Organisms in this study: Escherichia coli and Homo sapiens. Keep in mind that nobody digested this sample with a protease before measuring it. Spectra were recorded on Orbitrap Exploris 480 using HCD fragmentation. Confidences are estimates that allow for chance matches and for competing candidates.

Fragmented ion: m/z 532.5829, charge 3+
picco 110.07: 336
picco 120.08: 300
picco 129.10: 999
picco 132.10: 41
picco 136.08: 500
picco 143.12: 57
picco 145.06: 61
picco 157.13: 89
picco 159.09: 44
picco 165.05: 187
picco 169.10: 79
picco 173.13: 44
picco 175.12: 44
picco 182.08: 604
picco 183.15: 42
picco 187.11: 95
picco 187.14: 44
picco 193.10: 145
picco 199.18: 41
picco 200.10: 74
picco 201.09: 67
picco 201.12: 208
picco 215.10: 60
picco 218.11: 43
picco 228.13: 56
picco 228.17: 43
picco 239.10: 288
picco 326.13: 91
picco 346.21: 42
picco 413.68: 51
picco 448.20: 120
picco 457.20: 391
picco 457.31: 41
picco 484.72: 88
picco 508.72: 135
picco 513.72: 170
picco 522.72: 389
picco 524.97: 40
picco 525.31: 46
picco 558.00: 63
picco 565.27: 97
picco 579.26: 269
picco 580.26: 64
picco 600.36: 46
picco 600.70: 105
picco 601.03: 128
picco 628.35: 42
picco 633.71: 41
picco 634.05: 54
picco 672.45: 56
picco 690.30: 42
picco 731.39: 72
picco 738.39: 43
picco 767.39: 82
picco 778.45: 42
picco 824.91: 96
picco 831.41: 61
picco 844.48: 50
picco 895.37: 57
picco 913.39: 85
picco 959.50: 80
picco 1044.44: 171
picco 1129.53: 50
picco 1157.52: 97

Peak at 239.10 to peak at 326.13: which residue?
It works out to 87.03, which fits serine (S) (residue mass 87.03).

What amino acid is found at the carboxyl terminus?
That is tyrosine (Y).

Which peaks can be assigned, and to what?
182.08 -> y1 | 136.08 -> Y immonium | 457.20 -> b8++ | 522.72 -> b9++ | 110.07 -> H immonium | 239.10 -> y2 | 579.26 -> b10++ | 201.12 -> internal IS | 1044.44 -> b9 | 513.72 -> b9-H2O++ | 448.20 -> b8-H2O++ | 1157.52 -> b10 | 326.13 -> y3 | 913.39 -> b8 | 145.06 -> internal SG | 413.68 -> b7++ | 1129.53 -> a10 | 173.13 -> internal IS-CO

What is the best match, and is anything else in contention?
HGRSQMESMLISGY, very high

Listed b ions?
b7, b8, b9 and b10.